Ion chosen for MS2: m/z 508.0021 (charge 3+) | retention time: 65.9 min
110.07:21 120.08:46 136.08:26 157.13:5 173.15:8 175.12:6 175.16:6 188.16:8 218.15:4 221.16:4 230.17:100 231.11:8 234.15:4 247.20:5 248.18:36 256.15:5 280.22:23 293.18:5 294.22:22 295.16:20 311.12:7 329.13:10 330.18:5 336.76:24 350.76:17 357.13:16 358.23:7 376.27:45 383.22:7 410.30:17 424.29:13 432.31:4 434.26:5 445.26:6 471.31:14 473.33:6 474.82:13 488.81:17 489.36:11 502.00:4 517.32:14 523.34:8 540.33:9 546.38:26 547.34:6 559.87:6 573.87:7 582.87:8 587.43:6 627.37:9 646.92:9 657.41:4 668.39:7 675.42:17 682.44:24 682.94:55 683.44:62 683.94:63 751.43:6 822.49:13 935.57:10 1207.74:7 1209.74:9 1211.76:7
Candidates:
  (+229.16)-K(+229.16)LFEGLK(+229.16) (prob. 0.98)
Mods: a TMT 6/10/11-plex tag on the N-terminus, a TMT 6/10/11-plex tag on K1 and a TMT 6/10/11-plex tag on K7
Molecular formula: C64[13C]12H127N12[15N]3O16
Precursor mass error: -3.6 ppm
Explained intensity: 37%
Bond coverage: 6 of 6
Observed mass: 1520.984 Da
Order not fixed by the main ion series: none
Peak annotations: 230.17 [tag ion], 120.08 [Imm-F], 376.27 [y1], 546.38 [y3], 294.22 [b1++], 350.76 [b2++], 488.81 [b4++], 675.42 [y4], 517.32 [b5++], 822.49 [y5], 424.29 [b3++], 489.36 [y2], 935.57 [y6], 573.87 [b6++], 587.43 [b1], 502.00 [precursor-H2O+++], 657.41 [y4-H2O]

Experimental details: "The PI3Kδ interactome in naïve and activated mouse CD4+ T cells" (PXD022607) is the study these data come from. The sample material stems from Mus musculus. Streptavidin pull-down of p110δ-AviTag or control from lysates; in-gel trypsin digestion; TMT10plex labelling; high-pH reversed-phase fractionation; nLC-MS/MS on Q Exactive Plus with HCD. Recorded for this sample: material: CD4+ T cell blasts; extract: streptavidin affinity purification; mixed: p110δ-AviTag vs control pull-down, unstimulated vs TCR-stimulated. The sample was digested using trypsin. Spectra were recorded on Q Exactive Plus using HCD fragmentation.